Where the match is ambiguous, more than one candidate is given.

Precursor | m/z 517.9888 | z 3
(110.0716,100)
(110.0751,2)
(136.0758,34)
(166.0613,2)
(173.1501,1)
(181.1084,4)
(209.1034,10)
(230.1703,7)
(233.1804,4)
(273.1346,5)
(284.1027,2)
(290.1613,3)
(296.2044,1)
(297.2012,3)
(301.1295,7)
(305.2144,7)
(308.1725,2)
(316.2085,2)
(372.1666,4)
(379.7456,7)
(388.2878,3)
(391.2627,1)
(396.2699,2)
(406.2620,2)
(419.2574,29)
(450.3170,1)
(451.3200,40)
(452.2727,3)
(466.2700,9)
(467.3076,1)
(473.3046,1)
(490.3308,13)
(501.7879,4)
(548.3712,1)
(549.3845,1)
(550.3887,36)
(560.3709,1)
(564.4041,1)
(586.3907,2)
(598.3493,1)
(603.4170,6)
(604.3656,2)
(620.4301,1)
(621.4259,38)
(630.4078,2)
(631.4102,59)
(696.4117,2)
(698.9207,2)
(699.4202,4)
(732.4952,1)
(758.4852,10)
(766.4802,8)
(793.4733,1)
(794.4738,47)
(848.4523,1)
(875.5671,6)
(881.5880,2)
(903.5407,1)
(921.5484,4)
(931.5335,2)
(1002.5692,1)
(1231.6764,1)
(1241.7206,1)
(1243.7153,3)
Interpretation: [TMTpro]-NVIYHAVK[TMTpro], 0.99
Calculated mass: 1550.9430 Da | Bonds covered: 6 of 7 | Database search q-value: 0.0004 | Precursor neutral mass: 1550.945 Da | Residues whose order the peaks leave open: V2-I3
Matched peaks:
- immonium H, 110.07
- immonium Y, 136.08
- int. HA-CO, 181.11
- int. HA, 209.10
- int. YH-CO, 273.13
- int. YH, 301.13
- cleaved tag, 305.21
- int. HAV, 308.17
- int. YHA, 372.17
- y4++, 379.75
- a1, 391.26
- b1, 419.26
- y1, 451.32
- b5++, 466.27
- a2, 490.33
- b6++, 501.79
- y2, 550.39
- a3, 603.42
- y3, 621.43
- b3, 631.41
- y4, 758.49
- a4, 766.48
- b4, 794.47
- a5, 903.54
- y5, 921.55
- b5, 931.53
- b6, 1002.57

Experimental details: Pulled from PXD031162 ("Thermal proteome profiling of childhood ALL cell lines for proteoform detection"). The sample was sourced from Homo sapiens. Sample details: material: cells; health: childhood B cell precursor acute lymphoblastic leukemia; extract: soluble protein after heat treatment; fraction: 56. Proteolysis was carried out with trypsin. Setup: Q Exactive HF, HCD.